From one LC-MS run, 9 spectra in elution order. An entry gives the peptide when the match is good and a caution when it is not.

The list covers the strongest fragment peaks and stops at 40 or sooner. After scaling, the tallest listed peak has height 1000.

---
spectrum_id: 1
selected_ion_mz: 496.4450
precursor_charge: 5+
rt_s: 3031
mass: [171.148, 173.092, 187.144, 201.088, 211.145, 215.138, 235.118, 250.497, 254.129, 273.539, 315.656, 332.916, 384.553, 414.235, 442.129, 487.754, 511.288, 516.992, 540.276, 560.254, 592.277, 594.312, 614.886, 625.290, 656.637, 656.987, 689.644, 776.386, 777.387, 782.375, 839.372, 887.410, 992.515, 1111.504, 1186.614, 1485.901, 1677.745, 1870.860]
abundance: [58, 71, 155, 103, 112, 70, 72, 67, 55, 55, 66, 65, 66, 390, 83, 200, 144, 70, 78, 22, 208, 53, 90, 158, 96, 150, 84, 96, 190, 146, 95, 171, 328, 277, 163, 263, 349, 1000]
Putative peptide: KDVAPPPPHAIEDGYRGTDDAEK
Match confidence: tentative, 60%
Other possibilities: none
Annotation: int(AE-CO) 173.092; int(AE) 201.088; int(PH) 235.118; b4 414.235; b5 511.288; y18+++ 656.637; y16++ 887.410; y10 1111.504; y17 1870.860

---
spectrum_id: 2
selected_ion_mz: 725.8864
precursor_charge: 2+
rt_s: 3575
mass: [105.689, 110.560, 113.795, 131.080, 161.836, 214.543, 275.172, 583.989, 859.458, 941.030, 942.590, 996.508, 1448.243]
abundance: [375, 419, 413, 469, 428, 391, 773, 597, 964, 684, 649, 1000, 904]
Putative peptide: AGAAALHIEDQVGAK
Match confidence: tentative, 60%
Other possibilities: none
Annotation: y3 275.172; y8 859.458; y9 996.508

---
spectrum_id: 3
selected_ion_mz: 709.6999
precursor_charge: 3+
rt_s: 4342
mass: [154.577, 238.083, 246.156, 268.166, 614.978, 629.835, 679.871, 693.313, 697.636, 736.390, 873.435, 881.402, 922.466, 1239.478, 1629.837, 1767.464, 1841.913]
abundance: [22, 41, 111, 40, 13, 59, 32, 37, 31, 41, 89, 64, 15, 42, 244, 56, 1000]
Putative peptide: ATLPDSANVASASTIPNRDAR
Match confidence: fairly confident, 90%
Other possibilities: none
PTMs: none; Elemental formula: C87H147N29O33; Theoretical neutral mass: 2126.0716 Da; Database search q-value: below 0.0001
Annotation: y2 246.156; b3-H2O 268.166; y12++ 629.835; y14++ 736.390; b10-H2O 922.466; y16 1629.837; y18 1841.913

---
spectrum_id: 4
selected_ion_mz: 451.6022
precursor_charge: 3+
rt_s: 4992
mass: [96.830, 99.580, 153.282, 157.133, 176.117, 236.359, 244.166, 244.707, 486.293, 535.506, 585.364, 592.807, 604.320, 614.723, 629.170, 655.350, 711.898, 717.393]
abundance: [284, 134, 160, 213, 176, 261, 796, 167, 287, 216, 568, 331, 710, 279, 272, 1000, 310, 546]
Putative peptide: QAERVIAVELPK
Match confidence: fairly confident, 90%
Other possibilities: none
PTMs: none; Elemental formula: C60H105N17O18; Theoretical neutral mass: 1351.7823 Da; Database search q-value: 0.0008
Annotation: y2 244.166; y4 486.293; y5 585.364

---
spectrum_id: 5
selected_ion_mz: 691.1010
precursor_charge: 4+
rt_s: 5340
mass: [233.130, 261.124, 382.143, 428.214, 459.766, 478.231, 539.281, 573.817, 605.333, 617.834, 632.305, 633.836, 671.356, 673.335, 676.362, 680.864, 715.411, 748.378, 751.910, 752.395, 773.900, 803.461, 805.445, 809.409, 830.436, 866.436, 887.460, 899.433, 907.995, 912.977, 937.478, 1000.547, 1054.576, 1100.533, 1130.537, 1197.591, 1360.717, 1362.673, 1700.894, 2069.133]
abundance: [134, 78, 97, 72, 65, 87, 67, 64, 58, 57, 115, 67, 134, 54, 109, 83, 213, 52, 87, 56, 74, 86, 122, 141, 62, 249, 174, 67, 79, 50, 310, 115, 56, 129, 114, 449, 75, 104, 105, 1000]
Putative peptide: NRGHIINIGSTAGSWPYAGGNVYGATK
Match confidence: fairly confident, 90%
Other possibilities: none
PTMs: none; Elemental formula: C122H185N37O37; Theoretical neutral mass: 2760.3732 Da; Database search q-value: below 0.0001
Annotation: b8++ 459.766; y5 539.281; b12++ 617.834; b14-H2O++ 680.864; y7 752.395; b15-H2O++ 773.900; b7 805.445; y8 809.409; y9 866.436; y10 937.478; y11 1100.533; y12 1197.591; b14-H2O 1360.717

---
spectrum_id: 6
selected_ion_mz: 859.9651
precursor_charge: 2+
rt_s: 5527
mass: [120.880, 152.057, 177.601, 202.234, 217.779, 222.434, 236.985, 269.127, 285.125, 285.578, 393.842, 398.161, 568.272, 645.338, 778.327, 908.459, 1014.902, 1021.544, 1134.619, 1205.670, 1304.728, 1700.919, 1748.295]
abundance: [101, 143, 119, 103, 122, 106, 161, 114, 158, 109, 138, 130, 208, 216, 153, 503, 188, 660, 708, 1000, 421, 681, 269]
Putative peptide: QASQVAILNANYIASR
Match confidence: fairly confident, 90%
Other possibilities: none
PTMs: none; Elemental formula: C74H123N23O24; Theoretical neutral mass: 1717.9111 Da; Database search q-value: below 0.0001
Annotation: b3-H2O 269.127; b4-NH3 398.161; b6-NH3 568.272; y8 908.459; y9 1021.544; y10 1134.619; y11 1205.670; y12 1304.728

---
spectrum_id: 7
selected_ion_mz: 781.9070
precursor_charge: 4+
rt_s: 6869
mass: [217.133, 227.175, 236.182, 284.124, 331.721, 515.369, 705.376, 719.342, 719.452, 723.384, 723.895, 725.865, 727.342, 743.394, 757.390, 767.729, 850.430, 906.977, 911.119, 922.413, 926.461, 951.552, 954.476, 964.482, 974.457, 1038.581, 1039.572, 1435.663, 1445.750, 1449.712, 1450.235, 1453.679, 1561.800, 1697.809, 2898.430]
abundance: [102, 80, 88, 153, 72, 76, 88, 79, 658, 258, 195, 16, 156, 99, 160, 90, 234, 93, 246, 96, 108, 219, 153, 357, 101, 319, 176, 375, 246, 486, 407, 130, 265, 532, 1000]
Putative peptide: LIPADWQSRLPNNSSPFYSTMGFLVRK
Match confidence: tentative, 45%
Other possibilities: LLPADWQSRLPNNSSPFYSTMGFLVRK, tentative, 45%
I/L variants: identical fragment masses.
Annotation (best match): b2 227.175; int(PAD) 284.124; y5++ 331.721; y4 515.369; y6 719.452; y12++ 723.384; y20+++ 767.729; y8 951.552; y17-NH3++ 964.482; y9 1038.581; y12 1445.750; y25++ 1449.712; y25 2898.430

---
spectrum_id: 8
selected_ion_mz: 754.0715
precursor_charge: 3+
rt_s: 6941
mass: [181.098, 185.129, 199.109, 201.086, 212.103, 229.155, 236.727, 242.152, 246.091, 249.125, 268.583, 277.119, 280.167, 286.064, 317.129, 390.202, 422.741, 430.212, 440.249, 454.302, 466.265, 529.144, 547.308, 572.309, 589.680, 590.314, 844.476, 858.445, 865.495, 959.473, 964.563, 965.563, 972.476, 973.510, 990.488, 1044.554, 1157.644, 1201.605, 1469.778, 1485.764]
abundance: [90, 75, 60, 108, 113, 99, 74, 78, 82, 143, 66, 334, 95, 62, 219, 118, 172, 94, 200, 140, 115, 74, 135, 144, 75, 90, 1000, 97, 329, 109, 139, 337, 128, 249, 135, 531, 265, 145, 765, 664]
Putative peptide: FEIVTPSESILAEPTVSVVDK
Match confidence: fairly confident, 90%
Other possibilities: none
PTMs: none; Elemental formula: C102H166N22O35; Theoretical neutral mass: 2259.1886 Da; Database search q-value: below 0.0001
Annotation: int(TP-H2O) 181.098; int(LA) 185.129; int(TP) 199.109; int(AE) 201.086; a2 249.125; b2 277.119; b3 390.202; y8++ 422.741; y5 547.308; b5-H2O 572.309; b5 590.314; y8 844.476; b9-H2O 972.476; y9 973.510; b9 990.488; y10 1044.554; y11 1157.644; y14-NH3 1469.778

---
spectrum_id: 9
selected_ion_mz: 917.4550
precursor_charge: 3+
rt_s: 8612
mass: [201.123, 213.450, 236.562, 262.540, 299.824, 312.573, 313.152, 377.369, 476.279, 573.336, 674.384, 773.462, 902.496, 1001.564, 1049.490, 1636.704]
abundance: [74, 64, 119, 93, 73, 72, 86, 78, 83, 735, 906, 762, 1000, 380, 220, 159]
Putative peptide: MSLEQALEFIDDDELVEVTPTSIR
Match confidence: fairly confident, 90%
Other possibilities: none
PTMs: none; Elemental formula: C119H192N28O44S; Theoretical neutral mass: 2749.3368 Da; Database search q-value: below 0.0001
Annotation: int(SL) 201.123; y4 476.279; y5 573.336; y6 674.384; y8 902.496; y9 1001.564; b9 1049.490; b14 1636.704

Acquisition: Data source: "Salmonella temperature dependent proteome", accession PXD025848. Organism: Salmonella enterica subsp. enterica serovar Typhimurium str. 14028S. Peptides were generated by digestion with trypsin. Measured on Q Exactive.